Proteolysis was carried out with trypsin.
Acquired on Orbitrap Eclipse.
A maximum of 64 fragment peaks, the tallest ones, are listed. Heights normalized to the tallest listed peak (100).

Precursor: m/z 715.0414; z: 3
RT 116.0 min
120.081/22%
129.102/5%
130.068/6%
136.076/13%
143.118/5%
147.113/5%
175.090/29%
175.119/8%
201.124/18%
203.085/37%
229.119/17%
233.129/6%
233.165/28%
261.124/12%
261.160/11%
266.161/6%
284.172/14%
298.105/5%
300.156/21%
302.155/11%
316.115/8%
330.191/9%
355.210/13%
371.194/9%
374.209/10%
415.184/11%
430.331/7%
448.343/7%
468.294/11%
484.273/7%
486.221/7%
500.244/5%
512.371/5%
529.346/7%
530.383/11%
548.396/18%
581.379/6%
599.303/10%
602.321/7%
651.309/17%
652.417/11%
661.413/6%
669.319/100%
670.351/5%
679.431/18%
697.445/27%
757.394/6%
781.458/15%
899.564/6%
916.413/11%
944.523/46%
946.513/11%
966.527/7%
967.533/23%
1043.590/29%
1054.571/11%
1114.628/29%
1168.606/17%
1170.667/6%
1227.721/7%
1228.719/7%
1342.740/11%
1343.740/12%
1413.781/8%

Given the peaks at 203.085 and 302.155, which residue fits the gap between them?
Delta = 99.070; match: valine (V) (residue mass 99.068).

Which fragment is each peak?
y1: 147.113
y2: 284.172
y3: 355.210
y4: 468.294
y5: 581.379
y6: 652.417
y7: 781.458
y8: 944.523
y9: 1043.590
y10: 1114.628
y11: 1227.721
y12: 1342.740
y13: 1413.781
b2: 203.085
b3: 302.155
b9: 916.413
y1-H2O: 129.102
y2-H2O: 266.161
a2: 175.090
internal EAD-H2O: 298.105
internal AVE: 300.156
internal EAD: 316.115
internal AVEA: 371.194
internal VEAD: 415.184
immonium Y: 136.076
y11 iso1: 1228.719
y12 iso1: 1343.740

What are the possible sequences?
MAVEADLADLAVYEALLAHK (99%)

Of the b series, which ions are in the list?
b2, b3 and b9.